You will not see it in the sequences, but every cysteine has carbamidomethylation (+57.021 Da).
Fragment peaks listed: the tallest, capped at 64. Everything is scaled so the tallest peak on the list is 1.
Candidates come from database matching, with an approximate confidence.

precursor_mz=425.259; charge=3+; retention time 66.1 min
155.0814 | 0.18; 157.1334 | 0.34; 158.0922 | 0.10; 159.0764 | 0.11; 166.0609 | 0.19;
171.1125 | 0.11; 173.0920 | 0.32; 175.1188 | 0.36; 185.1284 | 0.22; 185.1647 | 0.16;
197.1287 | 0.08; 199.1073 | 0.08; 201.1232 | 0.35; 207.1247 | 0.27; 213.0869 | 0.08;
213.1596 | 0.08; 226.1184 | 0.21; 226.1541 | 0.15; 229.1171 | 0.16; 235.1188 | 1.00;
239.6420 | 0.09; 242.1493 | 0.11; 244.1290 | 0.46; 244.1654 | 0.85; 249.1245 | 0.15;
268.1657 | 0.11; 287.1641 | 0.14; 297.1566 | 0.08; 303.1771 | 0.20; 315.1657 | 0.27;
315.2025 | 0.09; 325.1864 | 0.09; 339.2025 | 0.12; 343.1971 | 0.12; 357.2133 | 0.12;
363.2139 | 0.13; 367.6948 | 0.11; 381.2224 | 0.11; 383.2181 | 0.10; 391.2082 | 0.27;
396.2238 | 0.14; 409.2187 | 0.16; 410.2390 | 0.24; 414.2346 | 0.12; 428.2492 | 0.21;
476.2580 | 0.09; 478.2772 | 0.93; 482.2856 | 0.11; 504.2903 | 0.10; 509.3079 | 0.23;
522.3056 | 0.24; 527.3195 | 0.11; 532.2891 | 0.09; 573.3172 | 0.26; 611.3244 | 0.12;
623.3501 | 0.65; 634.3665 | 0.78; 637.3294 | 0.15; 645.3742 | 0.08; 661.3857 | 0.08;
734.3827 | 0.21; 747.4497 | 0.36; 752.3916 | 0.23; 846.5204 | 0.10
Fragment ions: 157.1334 -> a2, 185.1284 -> b2, 226.1184 -> int(ATA-H2O), 226.1541 -> y2-H2O, 239.6420 -> y4^2+, 242.1493 -> int(AAV), 244.1290 -> int(ATA), 244.1654 -> y2, 268.1657 -> b3-H2O, 315.1657 -> int(ATAA), 339.2025 -> b4-H2O, 343.1971 -> int(TAAV), 357.2133 -> b4, 363.2139 -> y3-H2O, 381.2224 -> y3, 391.2082 -> int(GVPH), 410.2390 -> b5-H2O, 428.2492 -> b5, 478.2772 -> y4, 509.3079 -> b6-H2O, 527.3195 -> b6, 634.3665 -> y6, 747.4497 -> y7, 846.5204 -> y8
Peptide: LATAAVIGVPHPK
Reliability: 99%
Modified residues: none
Formula: C59H100N16O15
Intensity explained: 47%
Bond coverage: 8 of 12
Taxon: Ruegeria pomeroyi
Observed mass: 1272.755 Da

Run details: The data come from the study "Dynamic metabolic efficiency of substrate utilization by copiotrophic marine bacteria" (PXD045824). The study covers Alteromonas macleodii and Ruegeria pomeroyi DSS-3. Conditions of this sample: strain: DSS-3; material: cells; medium: acetate. Proteins were subjected to digestion with trypsin. Spectrometer: Orbitrap Fusion.